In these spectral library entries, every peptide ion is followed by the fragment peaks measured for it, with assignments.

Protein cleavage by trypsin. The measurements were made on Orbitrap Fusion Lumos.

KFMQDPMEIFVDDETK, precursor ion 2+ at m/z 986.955
1323.610  100 = y11
129.102  92 = y1-H2O
853.392  68 = y7
650.294  68 = b5
607.258  53 = y5
358.143  48 = internal-PME
248.159  47 = y2
492.230  45 = y4
706.324  39 = y6
471.228  36 = internal-PMEI
342.202  34
1120.518  34 = b9
389.199  29 = b3-H2O
120.080  24 = imm. F
455.284  24
359.195  22 = y3-H2O
618.294  21 = internal-PMEIF
147.112  20 = y1
420.207  20
1007.429  18 = b8
586.256  17
832.401  17
1267.604  17 = b10
633.273  16 = b5-NH3
251.120  15 = internal-FM-CO
244.093  15 = internal-QD
231.150  15
733.324  15
377.204  14 = y3
276.170  14 = b2
407.216  14 = b3
473.165  14
375.130  13 = internal-MQD
1095.514  13 = y9
258.160  13 = b2-H2O
260.106  13 = internal-MQ
291.164  13
1305.618  13 = y11-H2O
966.476  12 = y8
522.211  12
947.429  12
533.295  12
427.290  12
130.086  12 = y1-NH3
1325.636  11
646.383  11
279.117  11 = internal-FM
424.236  10
1439.666  10
104.053  10 = imm. M
229.101  10 = internal-PM
1008.446  10
1438.647  9 = y12
212.140  9
230.151  9 = y2-H2O
1697.756  9 = y14
717.375  9
215.121  9
518.249  9 = b4-NH3
1226.574  9 = y10
967.493  9
402.201  9
584.334  9
590.302  9
Estimated confidence: 0.99